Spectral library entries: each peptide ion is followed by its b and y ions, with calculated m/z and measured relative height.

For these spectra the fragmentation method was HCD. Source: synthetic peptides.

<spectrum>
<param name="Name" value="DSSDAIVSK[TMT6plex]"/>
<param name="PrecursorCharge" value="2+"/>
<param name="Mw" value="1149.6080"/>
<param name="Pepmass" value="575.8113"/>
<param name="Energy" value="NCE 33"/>
<mz>203.07 290.10 376.28 405.13 463.31 476.16 562.38 589.25 675.46 746.50 861.52 948.56</mz>
<I>8 4 30 11 67 30 100 8 30 8 3 2</I>
<annotation>"b2" "b3" "y1" "b4" "y2" "b5" "y3" "b6" "y4" "y5" "y6" "y7"</annotation>
</spectrum>

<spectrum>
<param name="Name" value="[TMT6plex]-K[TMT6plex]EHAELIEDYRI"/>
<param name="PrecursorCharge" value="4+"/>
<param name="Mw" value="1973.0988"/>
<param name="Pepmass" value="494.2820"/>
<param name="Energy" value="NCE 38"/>
<mz>132.10 285.18 288.20 294.22 308.86 351.87 358.74 389.57 427.27 451.27 462.79 527.31 566.29 583.85 587.43 640.39 695.34 716.47 808.42 921.50</mz>
<I>1 12 3 2 8 24 21 5 56 46 31 100 11 24 1 1 27 1 10 2</I>
<annotation>"y1" "b3^3" "y2" "b1^2" "b4^3" "b5^3" "b2^2" "b6^3" "b3^2" "y3" "b4^2" "b5^2" "y4" "b6^2" "b1" "b7^2" "y5" "b2" "y6" "y7"</annotation>
</spectrum>

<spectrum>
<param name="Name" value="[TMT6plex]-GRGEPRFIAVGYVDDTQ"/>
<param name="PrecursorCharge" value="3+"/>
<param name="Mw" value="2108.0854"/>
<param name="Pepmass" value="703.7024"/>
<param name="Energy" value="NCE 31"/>
<mz>147.08 248.12 315.18 363.15 441.76 443.29 478.18 515.29 571.84 577.25 607.35 629.36 656.89 685.40 692.35 766.93 816.46 873.98 931.49 982.02 1480.74</mz>
<I>84 38 23 2 5 2 2 2 4 1 9 20 15 27 11 57 32 46 100 16 1</I>
<annotation>"y1" "y2" "b4^2" "y3" "b6^2" "b2" "y4" "b7^2" "b8^2" "y5" "b9^2" "b4" "b10^2" "b11^2" "y12^2" "b12^2" "b13^2" "b14^2" "b15^2" "b16^2" "y13"</annotation>
</spectrum>

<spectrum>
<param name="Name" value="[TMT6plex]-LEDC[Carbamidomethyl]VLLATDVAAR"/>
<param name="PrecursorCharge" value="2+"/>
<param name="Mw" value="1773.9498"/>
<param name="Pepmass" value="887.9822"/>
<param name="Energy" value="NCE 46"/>
<mz>175.12 246.16 317.19 343.25 416.26 472.30 531.29 587.32 632.34 703.37 747.35 816.46 846.42 929.54 959.51 1028.61 1072.59 1188.64 1303.67</mz>
<I>100 13 16 42 98 26 7 67 3 6 52 4 39 3 21 1 3 5 1</I>
<annotation>"y1" "y2" "y3" "b1" "y4" "b2" "y5" "b3" "y6" "y7" "b4" "y8" "b5" "y9" "b6" "y10" "b7" "y11" "y12"</annotation>
</spectrum>

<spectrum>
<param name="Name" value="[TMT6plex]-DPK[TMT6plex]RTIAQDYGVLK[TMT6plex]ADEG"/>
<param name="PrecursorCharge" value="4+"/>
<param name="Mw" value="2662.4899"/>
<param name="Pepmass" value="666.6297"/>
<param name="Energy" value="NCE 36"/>
<mz>205.08 345.20 352.89 391.15 414.26 456.95 495.29 549.65 568.65 585.37 601.68 620.89 639.37 684.92 742.44 748.40 758.46 773.77 782.14 820.48 823.97 852.48 861.49 863.49 902.01 958.55 960.56 1017.58 1180.64</mz>
<I>4 52 3 3 1 5 100 18 64 6 26 5 9 3 40 34 31 14 9 9 12 68 35 4 19 4 4 10 5</I>
<annotation>"y2" "b1" "b5^3" "y4" "b7^3" "b8^3" "b9^3" "b10^3" "b11^3" "b6^2" "b12^3" "b7^2" "b13^3" "b8^2" "b9^2" "y5" "b14^3" "y17^3" "b15^3" "b16^3" "b10^2" "b11^2" "y6" "b17^3" "b12^2" "b13^2" "y7" "y8" "y9"</annotation>
</spectrum>

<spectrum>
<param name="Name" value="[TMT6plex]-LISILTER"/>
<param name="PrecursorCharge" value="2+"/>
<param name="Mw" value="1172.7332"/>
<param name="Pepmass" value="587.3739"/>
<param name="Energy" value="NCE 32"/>
<mz>175.12 304.16 343.25 405.21 456.34 518.29 543.37 631.38 656.45 718.41 769.54 831.49 870.59 999.63</mz>
<I>100 5 52 5 28 7 23 7 51 34 48 55 23 30</I>
<annotation>"y1" "y2" "b1" "y3" "b2" "y4" "b3" "y5" "b4" "y6" "b5" "y7" "b6" "b7"</annotation>
</spectrum>

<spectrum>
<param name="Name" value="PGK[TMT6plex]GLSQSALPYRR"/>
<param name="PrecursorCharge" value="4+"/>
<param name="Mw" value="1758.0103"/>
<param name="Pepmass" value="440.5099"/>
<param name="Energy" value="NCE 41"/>
<mz>155.08 175.12 256.67 285.18 296.17 331.22 341.73 352.71 385.24 388.23 431.75 449.27 492.79 494.28 495.78 512.34 535.65 539.29 554.66 569.36 591.34 595.84 624.35 704.42 862.49</mz>
<I>22 100 18 17 21 5 4 6 3 5 16 4 2 5 10 5 7 32 24 7 27 5 9 4 5</I>
<annotation>"b2" "y1" "b3^2" "b4^2" "y4^2" "y2" "b5^2" "y5^2" "b6^2" "y6^2" "y7^2" "b7^2" "b8^2" "y3" "y8^2" "b3" "y12^3" "y9^2" "y13^3" "b4" "y4" "y10^2" "y11^2" "y5" "y7"</annotation>
</spectrum>

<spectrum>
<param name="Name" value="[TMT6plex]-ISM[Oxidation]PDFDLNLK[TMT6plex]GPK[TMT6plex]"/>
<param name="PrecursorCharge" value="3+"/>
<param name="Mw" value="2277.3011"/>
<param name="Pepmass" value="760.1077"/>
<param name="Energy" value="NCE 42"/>
<mz>343.25 376.28 430.29 444.31 473.33 500.85 530.35 557.87 577.32 614.41 671.93 745.46 789.40 851.50 887.61 1000.69 1051.50 1114.73 1227.82</mz>
<I>81 37 79 19 58 18 100 15 13 42 6 16 4 16 19 6 4 5 2</I>
<annotation>"b1" "y1" "b2" "y4^2" "y2" "y5^2" "y3" "y6^2" "b3" "y7^2" "y8^2" "y9^2" "b5" "y11^2" "y4" "y5" "b7" "y6" "y7"</annotation>
</spectrum>

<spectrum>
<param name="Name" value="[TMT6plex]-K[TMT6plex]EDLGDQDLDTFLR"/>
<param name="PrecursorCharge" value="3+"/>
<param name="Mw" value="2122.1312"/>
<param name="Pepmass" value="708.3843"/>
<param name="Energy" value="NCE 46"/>
<mz>175.12 288.20 294.22 358.74 416.25 435.27 472.79 501.31 536.32 558.82 587.43 622.85 651.35 680.36 716.47 736.90 764.43 794.42 831.50 879.46 1007.52 1116.63 1179.56 1292.65 1359.72</mz>
<I>75 10 5 13 100 9 8 13 74 59 4 9 8 45 2 2 24 7 9 5 8 3 3 5 1</I>
<annotation>"y1" "y2" "b1^2" "b2^2" "b3^2" "y3" "b4^2" "b5^2" "y4" "b6^2" "b1" "b7^2" "y5" "b8^2" "b2" "b9^2" "y6" "b10^2" "b3" "y7" "y8" "b6" "y10" "y11" "b8"</annotation>
</spectrum>